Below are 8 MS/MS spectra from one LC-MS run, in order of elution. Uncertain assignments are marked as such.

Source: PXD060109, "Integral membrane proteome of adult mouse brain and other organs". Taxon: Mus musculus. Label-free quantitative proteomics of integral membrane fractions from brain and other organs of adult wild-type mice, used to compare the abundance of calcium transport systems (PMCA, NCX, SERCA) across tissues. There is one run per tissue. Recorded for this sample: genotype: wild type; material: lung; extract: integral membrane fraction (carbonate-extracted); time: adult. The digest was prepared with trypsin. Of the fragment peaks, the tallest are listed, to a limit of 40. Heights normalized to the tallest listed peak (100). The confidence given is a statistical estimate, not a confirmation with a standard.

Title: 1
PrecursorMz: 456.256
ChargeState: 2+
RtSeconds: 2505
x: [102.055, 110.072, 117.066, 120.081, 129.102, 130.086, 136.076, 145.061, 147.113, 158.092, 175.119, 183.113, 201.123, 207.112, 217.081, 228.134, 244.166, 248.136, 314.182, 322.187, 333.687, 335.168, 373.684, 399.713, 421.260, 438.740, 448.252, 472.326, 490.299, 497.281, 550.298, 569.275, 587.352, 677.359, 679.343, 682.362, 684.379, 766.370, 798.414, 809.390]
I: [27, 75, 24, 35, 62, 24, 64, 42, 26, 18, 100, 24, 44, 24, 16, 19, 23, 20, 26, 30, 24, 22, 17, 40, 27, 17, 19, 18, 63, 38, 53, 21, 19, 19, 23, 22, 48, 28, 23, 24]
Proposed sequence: LNGHTLTR - 0.99
PTMs: none
Matched intensity: 34%
Backbone bonds with an ion: 5 of 7
Labelled peaks:
ion	m/z
y1	175.119
y4	490.299
y5++	314.182
y6	684.379
y7	798.414
y7++	399.713
b2	228.134
y1-NH3	158.092
y6-H2O++	333.687
immonium H	110.072

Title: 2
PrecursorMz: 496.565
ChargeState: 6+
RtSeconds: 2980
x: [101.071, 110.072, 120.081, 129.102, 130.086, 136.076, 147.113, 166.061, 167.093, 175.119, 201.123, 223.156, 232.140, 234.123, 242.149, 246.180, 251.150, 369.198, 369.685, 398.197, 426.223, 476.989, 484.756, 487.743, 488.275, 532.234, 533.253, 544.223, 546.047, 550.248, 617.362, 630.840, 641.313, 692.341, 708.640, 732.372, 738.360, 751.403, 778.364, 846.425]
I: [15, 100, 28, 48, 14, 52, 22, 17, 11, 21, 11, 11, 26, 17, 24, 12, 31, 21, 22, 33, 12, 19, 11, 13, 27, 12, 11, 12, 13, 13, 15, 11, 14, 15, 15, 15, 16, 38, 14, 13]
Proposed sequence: LHKDDRDANFH[Carbamidomethyl]C[Carbamidomethyl]AAHYDLPSGQHGR - 0.15; else LHKDDRDANFHC[Carbamidomethyl]AAH[Carbamidomethyl]YDLPSGQHGR - 0.15; else other - 0.70
Labelled peaks for the leading candidate:
ion	m/z
y1	175.119
y2	232.140
y3	369.198
y6	641.313
y7	738.360
y7++	369.685
y8++	426.223
b2	251.150
b9++	533.253
b17+++	708.640
a2	223.156
immonium Q	101.071
immonium H	110.072
immonium F	120.081
immonium Y	136.076

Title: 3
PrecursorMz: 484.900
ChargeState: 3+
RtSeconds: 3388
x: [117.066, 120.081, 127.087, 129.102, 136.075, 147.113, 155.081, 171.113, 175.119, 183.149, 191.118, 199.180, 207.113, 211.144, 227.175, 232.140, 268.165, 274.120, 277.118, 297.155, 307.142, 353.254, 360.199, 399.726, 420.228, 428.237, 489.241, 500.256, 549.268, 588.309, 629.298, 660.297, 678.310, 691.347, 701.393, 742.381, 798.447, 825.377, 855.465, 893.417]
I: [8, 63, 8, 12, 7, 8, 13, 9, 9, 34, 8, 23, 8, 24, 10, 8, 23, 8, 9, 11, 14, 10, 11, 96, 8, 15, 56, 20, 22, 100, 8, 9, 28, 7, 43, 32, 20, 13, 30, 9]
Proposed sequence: GNGIAFSDGERW[Oxidation]K - 0.30; else other - 0.70
Labelled peaks:
ion	m/z
y1	147.113
y5	691.347
y7	893.417
y1-H2O	129.102
b7-H2O	629.298
immonium F	120.081

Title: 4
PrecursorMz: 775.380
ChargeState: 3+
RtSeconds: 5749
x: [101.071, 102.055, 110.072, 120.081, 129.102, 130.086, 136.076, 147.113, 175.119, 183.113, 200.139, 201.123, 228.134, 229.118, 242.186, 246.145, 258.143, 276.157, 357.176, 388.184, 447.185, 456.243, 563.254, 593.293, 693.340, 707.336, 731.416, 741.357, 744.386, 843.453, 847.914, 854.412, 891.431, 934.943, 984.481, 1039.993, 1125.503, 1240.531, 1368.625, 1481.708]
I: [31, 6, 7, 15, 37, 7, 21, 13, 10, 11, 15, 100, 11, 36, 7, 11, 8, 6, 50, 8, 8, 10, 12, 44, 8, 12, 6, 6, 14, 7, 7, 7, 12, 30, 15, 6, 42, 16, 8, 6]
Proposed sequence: DIQVSSGGVLKDPC[Propionamide]FNPGYEK - 0.75; else other - 0.25
Labelled peaks:
ion	m/z
y1	147.113
y2	276.157
y5	593.293
y6	707.336
y7	854.412
y9	1125.503
y9++	563.254
y10	1240.531
y11	1368.625
y12	1481.708
y12++	741.357
y15++	847.914
y16++	891.431
y17++	934.943
y18++	984.481
b2	229.118
b3	357.176
b4	456.243
y1-H2O	129.102
y1-NH3	130.086
y2-H2O	258.143
y19-NH3++	1039.993
a2	201.123
internal QV-CO	200.139
internal QV	228.134
internal LK	242.186
internal PGYE	447.185
immonium Q	101.071
immonium E	102.055
immonium F	120.081
immonium Y	136.076

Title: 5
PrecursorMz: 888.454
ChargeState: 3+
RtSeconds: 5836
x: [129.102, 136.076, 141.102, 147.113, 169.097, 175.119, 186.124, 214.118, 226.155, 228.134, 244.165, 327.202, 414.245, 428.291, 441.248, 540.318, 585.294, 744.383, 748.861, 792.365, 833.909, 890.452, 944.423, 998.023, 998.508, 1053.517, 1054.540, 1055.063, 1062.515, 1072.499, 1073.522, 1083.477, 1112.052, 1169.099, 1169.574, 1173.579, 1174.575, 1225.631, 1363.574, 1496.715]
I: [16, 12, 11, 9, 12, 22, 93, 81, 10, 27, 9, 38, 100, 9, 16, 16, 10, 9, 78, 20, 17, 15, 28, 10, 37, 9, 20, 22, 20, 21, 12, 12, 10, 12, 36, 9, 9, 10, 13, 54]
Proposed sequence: not identified

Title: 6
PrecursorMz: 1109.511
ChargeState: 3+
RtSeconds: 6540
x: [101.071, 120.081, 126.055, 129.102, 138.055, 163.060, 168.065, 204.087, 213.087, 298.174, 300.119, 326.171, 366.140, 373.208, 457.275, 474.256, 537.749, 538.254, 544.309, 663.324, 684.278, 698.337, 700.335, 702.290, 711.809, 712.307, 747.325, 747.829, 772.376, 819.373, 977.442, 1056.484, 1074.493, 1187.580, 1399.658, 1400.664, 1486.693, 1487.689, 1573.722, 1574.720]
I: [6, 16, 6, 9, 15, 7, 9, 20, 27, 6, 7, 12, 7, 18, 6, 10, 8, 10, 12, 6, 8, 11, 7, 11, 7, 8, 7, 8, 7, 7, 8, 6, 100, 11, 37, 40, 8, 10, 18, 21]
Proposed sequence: LSQKSPS[Phospho]LEEGADAFISSPDIPGTSEETPEK - 0.60; else LSQKS[Phospho]PSLEEGADAFISSPDIPGTSEETPEK - 0.05; else other - 0.35
Labelled peaks for the leading candidate:
ion	m/z
y3	373.208
y4	474.256
y7	819.373
y9	977.442
y10	1074.493
y10++	537.749
y11	1187.580
y13	1399.658
y13++	700.335
y14	1486.693
y15	1573.722
b4	457.275
b5	544.309
b13++	711.809
b14++	747.325
y1-H2O	129.102
y10-H2O	1056.484
b14-H3PO4++	698.337
internal PD	213.087
internal SPD	300.119
internal PDI	326.171
immonium Q	101.071
immonium F	120.081
y10++ iso1	538.254
b13++ iso1	712.307
b14++ iso1	747.829
y13 iso1	1400.664
y14 iso1	1487.689
y15 iso1	1574.720

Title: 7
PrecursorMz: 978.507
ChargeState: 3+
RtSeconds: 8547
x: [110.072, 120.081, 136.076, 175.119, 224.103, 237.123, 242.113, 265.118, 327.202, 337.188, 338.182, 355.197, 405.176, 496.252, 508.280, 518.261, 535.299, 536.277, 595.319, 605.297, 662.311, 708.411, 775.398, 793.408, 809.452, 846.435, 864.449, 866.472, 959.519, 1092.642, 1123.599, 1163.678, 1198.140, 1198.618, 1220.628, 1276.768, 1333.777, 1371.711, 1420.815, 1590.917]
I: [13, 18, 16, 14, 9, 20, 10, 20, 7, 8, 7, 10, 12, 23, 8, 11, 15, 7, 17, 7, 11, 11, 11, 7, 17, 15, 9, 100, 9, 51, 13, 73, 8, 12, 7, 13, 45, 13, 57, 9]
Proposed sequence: [Formyl]-GVPGSIVNVSSMVAHVTFPNLITYSSTK - 0.25; else other - 0.75
Labelled peaks:
ion	m/z
y10	1123.599
y12	1371.711
y22++	1198.140
immonium H	110.072
immonium F	120.081
immonium Y	136.076

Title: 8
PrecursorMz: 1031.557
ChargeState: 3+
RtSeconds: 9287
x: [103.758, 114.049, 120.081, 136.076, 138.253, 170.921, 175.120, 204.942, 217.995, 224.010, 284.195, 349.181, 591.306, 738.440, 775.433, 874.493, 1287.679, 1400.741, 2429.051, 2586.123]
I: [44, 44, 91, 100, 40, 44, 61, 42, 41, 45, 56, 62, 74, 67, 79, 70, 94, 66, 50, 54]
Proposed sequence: TDPLVLVFVESLYSQLGQEVVAILESSR selected as M+1 - 0.90
PTMs: none
Matched intensity: 62%
Backbone bonds with an ion: 7 of 27
Labelled peaks:
ion	m/z
y1	175.120
y3	349.181
y5	591.306
y7	775.433
y8	874.493
y12	1287.679
b7	738.440
internal VAI	284.195
immonium F	120.081
immonium Y	136.076